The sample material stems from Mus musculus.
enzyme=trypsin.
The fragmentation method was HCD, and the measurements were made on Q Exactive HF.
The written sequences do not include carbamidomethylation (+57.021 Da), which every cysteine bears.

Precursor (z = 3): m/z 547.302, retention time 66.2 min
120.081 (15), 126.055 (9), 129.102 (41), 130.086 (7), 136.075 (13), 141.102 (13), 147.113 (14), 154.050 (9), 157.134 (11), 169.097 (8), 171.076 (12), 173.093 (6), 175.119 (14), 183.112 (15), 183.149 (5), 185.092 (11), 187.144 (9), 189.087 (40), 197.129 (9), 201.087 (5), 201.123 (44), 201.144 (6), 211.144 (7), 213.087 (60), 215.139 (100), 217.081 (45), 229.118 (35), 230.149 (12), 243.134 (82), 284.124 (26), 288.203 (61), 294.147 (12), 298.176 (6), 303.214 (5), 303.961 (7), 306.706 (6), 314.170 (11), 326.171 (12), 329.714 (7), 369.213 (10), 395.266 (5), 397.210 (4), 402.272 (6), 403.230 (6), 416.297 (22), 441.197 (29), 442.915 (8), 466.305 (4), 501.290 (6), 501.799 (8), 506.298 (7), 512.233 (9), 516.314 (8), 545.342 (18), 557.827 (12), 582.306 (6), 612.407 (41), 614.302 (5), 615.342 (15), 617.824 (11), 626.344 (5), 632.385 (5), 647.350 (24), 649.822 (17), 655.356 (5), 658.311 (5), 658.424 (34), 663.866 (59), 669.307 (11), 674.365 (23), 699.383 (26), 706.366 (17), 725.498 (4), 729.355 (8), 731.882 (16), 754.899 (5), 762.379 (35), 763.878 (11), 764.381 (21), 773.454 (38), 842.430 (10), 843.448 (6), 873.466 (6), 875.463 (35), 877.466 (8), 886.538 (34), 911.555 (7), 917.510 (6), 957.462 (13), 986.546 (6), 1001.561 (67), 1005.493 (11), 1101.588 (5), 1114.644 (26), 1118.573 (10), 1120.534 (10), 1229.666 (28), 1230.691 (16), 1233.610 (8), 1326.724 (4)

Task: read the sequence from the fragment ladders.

Precursor m/z = 547.302, charge = 3+, neutral mass = 1638.884 Da.

y ladder (C-terminus first), start = water + proton (19.018):
y1 147.113: +128.095 = K
y2 303.214: +156.101 = R
y3 416.297: +113.083 = L/I
y4 545.342: +129.045 = E
y5 658.424: +113.082 = L/I
y6 773.454: +115.030 = D
y7 886.538: +113.084 = L/I
y8 1001.561: +115.023 = D
y9 1114.644: +113.083 = L/I
y10 1229.666: +115.022 = D
y11 1326.724: +97.058 = P
Last y -> MH+ (whole peptide): 313.17 = an open gap

b ions, from the N-terminus, starting at a proton (1.007):
b2 243.134: +242.127 = tentatively E + L/I, or K + N, order unknown
b3 314.170: +71.036 = A

Combined: {242.127}APDLDLDLELRK. These steps give only the mass of each gap. Any L could be I.

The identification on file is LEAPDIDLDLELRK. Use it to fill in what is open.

242.127: LE, 242.127 by calculation
The peptide's calculated mass is 1638.883 Da.

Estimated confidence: confident
Ions assigned: 129.102: y1-H2O | 130.086: y1-NH3 | 147.113: y1 | 215.139: a2 | 243.134: b2 | 284.124: internal APD | 303.214: y2 | 314.170: b3 | 326.171: internal PDI | 329.714: y5^2+ | 397.210: internal APDI | 416.297: y3 | 441.197: internal PDID | 442.915: y11^3+ | 501.290: y8^2+ | 545.342: y4 | 557.827: y9^2+ | 615.342: y10^2+ | 655.356: y11-NH3^2+ | 658.424: y5 | 663.866: y11^2+ | 669.307: internal PDIDLD | 699.383: y12^2+ | 754.899: y13-H2O^2+ | 773.454: y6 | 886.538: y7 | 1001.561: y8 | 1114.644: y9 | 1229.666: y10 | 1326.724: y11